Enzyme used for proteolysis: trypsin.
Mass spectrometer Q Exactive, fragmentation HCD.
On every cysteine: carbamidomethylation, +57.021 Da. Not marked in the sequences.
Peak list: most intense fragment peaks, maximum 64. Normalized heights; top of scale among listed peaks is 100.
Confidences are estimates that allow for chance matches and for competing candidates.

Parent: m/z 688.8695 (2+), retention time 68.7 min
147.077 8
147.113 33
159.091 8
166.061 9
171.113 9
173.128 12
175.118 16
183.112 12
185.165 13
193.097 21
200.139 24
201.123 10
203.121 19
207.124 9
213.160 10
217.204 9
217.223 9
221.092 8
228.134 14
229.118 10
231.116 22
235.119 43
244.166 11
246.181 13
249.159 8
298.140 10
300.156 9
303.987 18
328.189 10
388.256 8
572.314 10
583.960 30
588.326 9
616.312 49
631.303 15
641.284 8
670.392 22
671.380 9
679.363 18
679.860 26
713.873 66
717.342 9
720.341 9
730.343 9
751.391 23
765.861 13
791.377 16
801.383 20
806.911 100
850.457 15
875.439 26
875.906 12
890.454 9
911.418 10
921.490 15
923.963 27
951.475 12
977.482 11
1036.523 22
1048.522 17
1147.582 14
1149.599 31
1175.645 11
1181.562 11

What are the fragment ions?
175.118 is y1; 588.326 is y4; 751.391 is y5; 850.457 is y6; 921.490 is y7; 1036.523 is y8; 1149.599 is y9; 228.134 is b2; 1048.522 is b9-NH3; 200.139 is a2; 679.860 is precursor-H2O++

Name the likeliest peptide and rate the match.
QVLDAVYYLHR (99%)

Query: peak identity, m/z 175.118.
m/z 175.118 is y1: the last residue (R), charge 1+.

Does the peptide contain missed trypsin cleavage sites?
Missed cleavages: none.